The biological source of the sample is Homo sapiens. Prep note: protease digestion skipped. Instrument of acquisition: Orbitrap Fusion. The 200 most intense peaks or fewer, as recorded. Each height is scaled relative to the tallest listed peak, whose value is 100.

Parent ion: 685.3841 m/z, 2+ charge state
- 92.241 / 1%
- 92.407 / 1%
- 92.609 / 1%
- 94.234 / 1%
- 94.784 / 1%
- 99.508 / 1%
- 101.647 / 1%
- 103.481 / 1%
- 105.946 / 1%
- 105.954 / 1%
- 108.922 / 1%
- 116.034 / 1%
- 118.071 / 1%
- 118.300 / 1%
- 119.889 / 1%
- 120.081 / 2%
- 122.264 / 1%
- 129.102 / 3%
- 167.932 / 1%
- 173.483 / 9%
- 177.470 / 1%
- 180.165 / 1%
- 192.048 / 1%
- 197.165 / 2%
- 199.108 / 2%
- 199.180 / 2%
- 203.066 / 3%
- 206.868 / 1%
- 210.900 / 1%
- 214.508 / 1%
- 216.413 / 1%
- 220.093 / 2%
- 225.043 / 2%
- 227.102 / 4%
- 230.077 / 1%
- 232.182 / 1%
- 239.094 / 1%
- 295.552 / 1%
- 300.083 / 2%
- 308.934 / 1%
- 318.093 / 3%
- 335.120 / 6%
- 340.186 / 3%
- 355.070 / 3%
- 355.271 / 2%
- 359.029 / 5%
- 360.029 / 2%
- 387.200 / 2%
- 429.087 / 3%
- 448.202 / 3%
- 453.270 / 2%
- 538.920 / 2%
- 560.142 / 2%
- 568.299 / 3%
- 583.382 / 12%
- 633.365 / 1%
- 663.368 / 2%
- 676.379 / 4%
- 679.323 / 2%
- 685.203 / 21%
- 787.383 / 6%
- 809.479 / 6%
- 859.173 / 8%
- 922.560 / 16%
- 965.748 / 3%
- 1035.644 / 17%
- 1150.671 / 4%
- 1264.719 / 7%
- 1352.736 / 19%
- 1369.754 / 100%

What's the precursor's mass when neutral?
(m/z − 1.00728) × 2 = 1368.754 Da.

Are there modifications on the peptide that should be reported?
None.

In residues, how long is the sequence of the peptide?
Its length is 12 residues.

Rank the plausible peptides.
* KILDLPELIDNS: 99%

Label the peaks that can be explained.
y2-NH3 = 203.07; y2 = 220.09; y3-NH3 = 318.09; y3 = 335.12; int. LPE = 340.19; b3 = 355.27; y4 = 448.20; b4-NH3 = 453.27; int. PELID = 568.30; b5 = 583.38; precursor-H2O²⁺ = 676.38; y7 = 787.38; b7 = 809.48; b8 = 922.56; b9 = 1035.64; b10 = 1150.67; b11 = 1264.72; precursor = 1369.75

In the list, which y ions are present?
y2, y3, y4 and y7.

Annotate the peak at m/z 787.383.
The peak at m/z 787.383 is y7: the last 7 residues (PELIDNS), charge 1+.

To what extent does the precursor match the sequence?
Theoretical m/z = 685.3823, thus error = +2.6 ppm.

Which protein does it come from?
Succinyl-CoA:glutarate CoA-transferase (SUGCT, Q9HAC7), residues 296 to 307.